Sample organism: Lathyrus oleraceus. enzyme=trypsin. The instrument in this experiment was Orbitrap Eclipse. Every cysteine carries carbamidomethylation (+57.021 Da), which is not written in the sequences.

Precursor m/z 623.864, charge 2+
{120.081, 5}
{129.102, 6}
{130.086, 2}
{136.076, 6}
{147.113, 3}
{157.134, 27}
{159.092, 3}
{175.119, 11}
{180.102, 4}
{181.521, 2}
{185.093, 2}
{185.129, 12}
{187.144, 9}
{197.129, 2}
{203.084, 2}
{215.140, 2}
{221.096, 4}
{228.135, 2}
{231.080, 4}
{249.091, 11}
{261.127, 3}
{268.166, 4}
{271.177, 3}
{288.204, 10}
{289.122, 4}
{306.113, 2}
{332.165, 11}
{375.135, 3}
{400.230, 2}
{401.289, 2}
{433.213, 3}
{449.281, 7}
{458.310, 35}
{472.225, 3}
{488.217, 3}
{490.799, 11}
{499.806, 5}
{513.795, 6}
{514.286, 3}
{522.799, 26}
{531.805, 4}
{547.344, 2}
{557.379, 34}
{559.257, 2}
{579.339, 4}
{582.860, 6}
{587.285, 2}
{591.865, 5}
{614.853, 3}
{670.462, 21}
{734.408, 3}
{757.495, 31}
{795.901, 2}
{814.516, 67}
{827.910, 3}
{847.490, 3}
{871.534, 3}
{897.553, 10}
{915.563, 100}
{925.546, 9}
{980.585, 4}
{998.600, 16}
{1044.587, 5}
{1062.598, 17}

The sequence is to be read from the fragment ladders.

From precursor m/z 623.864 and charge 2+, the neutral mass comes to 1245.713 Da.

y ladder, read from the C-terminal end, beginning with water plus a proton (19.018):
y1 175.119: +156.101 = R
y2 288.204: +113.085 = L/I
y3 401.289: +113.085 = L/I
y4 458.310: +57.021 = G
y5 557.379: +99.069 = V
y6 670.462: +113.083 = L/I
y7 757.495: +87.033 = S
y8 814.516: +57.021 = G
y9 915.563: +101.047 = T
y10 1062.598: +147.035 = M(+15.99)
From the last y ion to the whole peptide (MH+): 184.12 = maybe A + L/I; order not shown

The b ladder begins at 1.007 (a proton) and is read from the N-terminus:
b2 185.129: +184.122 = maybe A + L/I; order not shown
b3 332.165: +147.036 = M(+15.99)
b4 433.213: +101.048 = T

Sequence with mass gaps: {184.122}M(+15.99)TGSLVGLLR. Mass does not tell L from I, so L stands for either.

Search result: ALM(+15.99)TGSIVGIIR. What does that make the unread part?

184.122 Da is AL, whose residues add up to 184.121.
Its calculated mass is 1245.711 Da, and the precursor gives 1245.713.

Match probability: 99%
Annotated peaks:
915.563,y9
814.516,y8
458.310,y4
557.379,y5
757.495,y7
157.134,a2
522.799,y10-H2O^2
670.462,y6
1062.598,y10
998.600,y10-CH4SO
185.129,b2
249.091,internal M(+15.99)T
175.119,y1
332.165,b3
288.204,y2
897.553,y9-H2O
449.281,y9-H2O^2
499.806,y10-CH4SO^2
1044.587,y10-H2O
591.865,prec-CH4SO^2
531.805,y10^2
579.339,y11-H2O^2
221.096,internal M(+15.99)T-CO
231.080,internal M(+15.99)T-H2O
268.166,b3-CH4SO
261.127,internal LM(+15.99)
614.853,prec-H2O^2
271.177,y2-NH3
472.225,b5-H2O
433.213,b4
401.289,y3
559.257,b6-H2O
306.113,internal M(+15.99)TG